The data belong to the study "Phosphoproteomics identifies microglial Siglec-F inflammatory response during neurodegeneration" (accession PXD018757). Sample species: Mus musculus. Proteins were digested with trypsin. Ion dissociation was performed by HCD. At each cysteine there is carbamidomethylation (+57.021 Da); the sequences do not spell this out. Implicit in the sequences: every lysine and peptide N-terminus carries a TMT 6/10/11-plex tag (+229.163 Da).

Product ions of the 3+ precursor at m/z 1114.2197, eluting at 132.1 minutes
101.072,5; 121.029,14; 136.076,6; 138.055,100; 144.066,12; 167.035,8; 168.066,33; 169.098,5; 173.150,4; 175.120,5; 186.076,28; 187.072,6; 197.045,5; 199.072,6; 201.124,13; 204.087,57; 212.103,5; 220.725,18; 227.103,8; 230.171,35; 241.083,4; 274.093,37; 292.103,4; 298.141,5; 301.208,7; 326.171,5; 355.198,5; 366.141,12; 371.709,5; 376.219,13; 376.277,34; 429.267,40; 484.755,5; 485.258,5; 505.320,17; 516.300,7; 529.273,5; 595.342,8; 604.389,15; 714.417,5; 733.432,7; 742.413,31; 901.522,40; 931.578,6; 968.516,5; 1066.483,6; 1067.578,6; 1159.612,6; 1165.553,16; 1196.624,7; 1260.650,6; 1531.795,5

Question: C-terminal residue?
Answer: K = lysine.

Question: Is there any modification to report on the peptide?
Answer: Yes, the following: phosphorylation on S4.

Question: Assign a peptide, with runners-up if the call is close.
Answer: AQPS[Phospho]FPEVEEGESLATVTEEPAEVEK (confident)

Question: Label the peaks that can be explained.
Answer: 101.07 immonium Q, 230.17 intact tag, 298.14 int(EPA), 301.21 b1, 326.17 int(PEV), 376.28 y1, 429.27 b2, 505.32 y2, 595.34 b4-H3PO4, 604.39 y3, 733.43 y4, 742.41 b5-H3PO4, 901.52 y6, 968.52 b7-H3PO4, 1066.48 b7, 1067.58 b8-H3PO4, 1159.61 y8, 1165.55 b8, 1196.62 b9-H3PO4, 1260.65 y9

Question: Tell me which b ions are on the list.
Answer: b1, b2, b7 and b8.